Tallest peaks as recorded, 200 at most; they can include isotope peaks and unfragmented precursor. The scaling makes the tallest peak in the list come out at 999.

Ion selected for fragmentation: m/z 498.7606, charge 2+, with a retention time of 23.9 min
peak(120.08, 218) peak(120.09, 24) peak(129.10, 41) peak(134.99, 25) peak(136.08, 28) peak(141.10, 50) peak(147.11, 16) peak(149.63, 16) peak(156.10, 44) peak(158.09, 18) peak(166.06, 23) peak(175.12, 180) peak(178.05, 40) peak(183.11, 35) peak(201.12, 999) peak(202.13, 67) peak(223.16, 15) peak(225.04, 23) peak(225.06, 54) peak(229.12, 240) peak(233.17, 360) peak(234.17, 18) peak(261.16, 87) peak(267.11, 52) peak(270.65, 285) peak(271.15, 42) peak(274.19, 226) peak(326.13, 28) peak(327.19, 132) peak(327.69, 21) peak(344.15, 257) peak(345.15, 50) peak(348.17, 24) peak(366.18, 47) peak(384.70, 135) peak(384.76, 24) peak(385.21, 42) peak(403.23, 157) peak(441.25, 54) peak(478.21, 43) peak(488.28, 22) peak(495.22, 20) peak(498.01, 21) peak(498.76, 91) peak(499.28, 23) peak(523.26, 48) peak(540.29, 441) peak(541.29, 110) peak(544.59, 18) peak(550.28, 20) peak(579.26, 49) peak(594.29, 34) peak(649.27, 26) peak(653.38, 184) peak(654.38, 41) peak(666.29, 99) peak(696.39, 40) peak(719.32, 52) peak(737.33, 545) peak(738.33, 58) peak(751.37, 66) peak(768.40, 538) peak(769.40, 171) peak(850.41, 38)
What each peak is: 158.09 (y1-17) | 175.12 (y1) | 201.12 (a2) | 202.13 (a2 M+1) | 229.12 (b2) | 267.11 (int(HE)) | 270.65 (y4(2+)) | 271.15 (y4(2+) M+1) | 274.19 (y2) | 326.13 (b3-18) | 327.19 (y5(2+)) | 327.69 (y5(2+) M+1) | 344.15 (b3) | 345.15 (b3 M+1) | 366.18 (int(DIH)) | 384.70 (y6(2+)) | 403.23 (y3) | 441.25 (y7(2+)) | 495.22 (int(DIHE)) | 498.76 (precursor(2+)) | 523.26 (y4-17) | 540.29 (y4) | 541.29 (y4 M+1) | 594.29 (b5) | 653.38 (y5) | 654.38 (y5 M+1) | 751.37 (y6-17) | 768.40 (y6) | 769.40 (y6 M+1)
Best hit: DIDIHEVR (99%)
Molecular formula: C42H69N13O15
Error: +3.0 ppm
Share of listed intensity explained: 68%
Organism: Homo sapiens
Measured neutral mass: 995.507 Da

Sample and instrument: Material from Homo sapiens was analysed. Conditioned medium cross-linked with DTBP, GFP-trap pull-down, on-bead reduction/alkylation and trypsin digestion, C18 desalting; 50-min gradient LC-MS/MS on Q Exactive HF; label-free quantification in Proteome Discoverer 2.5. Experimental condition: material: conditioned medium; extract: GFP-trap immunoprecipitation after DTBP cross-linking. The digesting enzyme was trypsin. Instrument and fragmentation method: Q Exactive HF, HCD.